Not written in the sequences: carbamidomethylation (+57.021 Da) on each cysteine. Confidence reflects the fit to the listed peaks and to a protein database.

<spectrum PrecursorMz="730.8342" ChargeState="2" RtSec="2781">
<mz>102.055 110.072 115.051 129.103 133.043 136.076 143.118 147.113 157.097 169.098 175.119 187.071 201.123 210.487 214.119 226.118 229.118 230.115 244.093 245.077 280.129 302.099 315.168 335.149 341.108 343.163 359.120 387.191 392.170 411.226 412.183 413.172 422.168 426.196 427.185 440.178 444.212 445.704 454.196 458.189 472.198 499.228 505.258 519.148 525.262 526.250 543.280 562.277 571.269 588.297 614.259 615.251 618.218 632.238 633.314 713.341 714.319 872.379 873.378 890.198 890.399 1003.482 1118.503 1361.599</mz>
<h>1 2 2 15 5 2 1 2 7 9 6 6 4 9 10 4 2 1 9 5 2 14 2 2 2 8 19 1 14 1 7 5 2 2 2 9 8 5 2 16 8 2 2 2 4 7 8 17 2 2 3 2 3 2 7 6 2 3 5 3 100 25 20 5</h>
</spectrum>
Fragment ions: 175.119 -> y(1) | 335.149 -> y(2) | 392.170 -> y(3) | 505.258 -> y(4) | 562.277 -> y(5) | 633.314 -> y(6) | 890.399 -> y(8) | 445.704 -> y(8)(2+) | 1003.482 -> y(9) | 1118.503 -> y(10) | 1361.599 -> y(13) | 157.097 -> b(2) | 214.119 -> b(3) | 343.163 -> b(4) | 458.189 -> b(5) | 571.269 -> b(6) | 713.341 -> y(7)-NH3 | 873.378 -> y(8)-NH3 | 440.178 -> b(5)-H2O | 129.103 -> a(2) | 315.168 -> a(4) | 543.280 -> a(6) | 115.051 -> internal GG | 169.098 -> internal PA | 187.071 -> internal GE | 201.123 -> internal DI-CO | 226.118 -> internal PAG | 229.118 -> internal DI | 244.093 -> internal GGE | 245.077 -> internal ED | 302.099 -> internal GED | 359.120 -> internal GGED | 102.055 -> immonium E | 133.043 -> immonium C(cam)
Top candidate: VGGEDICPAGLGCR (confidence 99%)
Elemental formula: C58H97N19O21S2 | Theoretical neutral mass: 1459.6548 Da | Matched intensity: 80% | Neutral mass: 1459.654 Da

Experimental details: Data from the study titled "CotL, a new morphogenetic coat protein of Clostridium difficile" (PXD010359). Species: Clostridioides difficile 630. The study characterises CotL, a spore coat protein of Clostridioides difficile needed for assembly of the spore coat and exosporium. Shotgun proteomics of purified spores was used to identify spore proteins. Only one run, from strain 630 spores, is deposited here. Cleavage enzyme: trypsin. Recorded with HCD fragmentation (instrument: Q Exactive HF).